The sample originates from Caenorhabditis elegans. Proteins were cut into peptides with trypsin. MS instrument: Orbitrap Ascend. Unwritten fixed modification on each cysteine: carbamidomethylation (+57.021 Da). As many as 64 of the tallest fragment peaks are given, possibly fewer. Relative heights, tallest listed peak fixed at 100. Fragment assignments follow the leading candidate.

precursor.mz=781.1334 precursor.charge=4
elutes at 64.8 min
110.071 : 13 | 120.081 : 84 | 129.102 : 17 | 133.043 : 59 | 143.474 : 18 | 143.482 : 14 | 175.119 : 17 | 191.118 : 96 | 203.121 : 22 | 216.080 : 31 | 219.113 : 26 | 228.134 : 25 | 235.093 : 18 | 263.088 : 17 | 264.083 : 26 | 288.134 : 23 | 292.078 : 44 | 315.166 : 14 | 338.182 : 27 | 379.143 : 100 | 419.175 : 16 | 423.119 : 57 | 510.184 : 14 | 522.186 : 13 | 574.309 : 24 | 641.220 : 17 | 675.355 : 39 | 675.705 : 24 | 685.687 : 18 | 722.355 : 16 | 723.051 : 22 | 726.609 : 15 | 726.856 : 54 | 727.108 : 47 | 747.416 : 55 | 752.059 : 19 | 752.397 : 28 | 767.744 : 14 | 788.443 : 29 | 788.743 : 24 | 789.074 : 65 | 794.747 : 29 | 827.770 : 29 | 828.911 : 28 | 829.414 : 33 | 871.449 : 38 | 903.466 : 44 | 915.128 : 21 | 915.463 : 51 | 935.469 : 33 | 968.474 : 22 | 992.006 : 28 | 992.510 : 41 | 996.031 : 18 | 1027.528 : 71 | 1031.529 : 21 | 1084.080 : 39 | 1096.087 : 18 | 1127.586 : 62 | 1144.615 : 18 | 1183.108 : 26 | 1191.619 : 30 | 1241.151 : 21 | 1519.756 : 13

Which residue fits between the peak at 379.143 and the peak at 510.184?
The gap equals 131.041 and corresponds to methionine (M), which has a residue mass of 131.040.

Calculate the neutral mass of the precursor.
(m/z − 1.00728) × 4 = 3120.504 Da.

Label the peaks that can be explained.
  110.071 immonium H
  120.081 immonium F
  133.043 immonium C(cam)
  175.119 y1
  191.118 a2
  219.113 b2
  228.134 VQ internal
  235.093 MM-28 internal
  263.088 MM internal
  264.083 CM-28 internal
  292.078 CM internal
  315.166 VQS internal
  338.182 y2
  379.143 b3
  423.119 CMM internal
  510.184 b4
  522.186 CMMV internal
  574.309 y4
  641.220 b5
  675.355 y5
  723.051 y18^3+
  726.609 y24^4+
  752.059 y19^3+
  752.397 y19^3+ iso1
  788.443 y6
  794.747 y20^3+
  827.770 y21^3+
  828.911 y13^2+
  829.414 y13^2+ iso1
  871.449 y22^3+
  903.466 y7
  915.128 y23^3+
  915.463 y23^3+ iso1
  935.469 y15^2+
  968.474 y24^3+
  992.006 y16^2+
  992.510 y16^2+ iso1
  1027.528 y17^2+
  1031.529 y8
  1084.080 y18^2+
  1127.586 y19^2+
  1144.615 y9
  1183.108 y20-17^2+
  1191.619 y20^2+
  1241.151 y21^2+
  1519.756 y12

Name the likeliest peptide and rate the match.
AFCMMVQSLAINVHDLM[Oxidation]LQDITHVYR, almost certain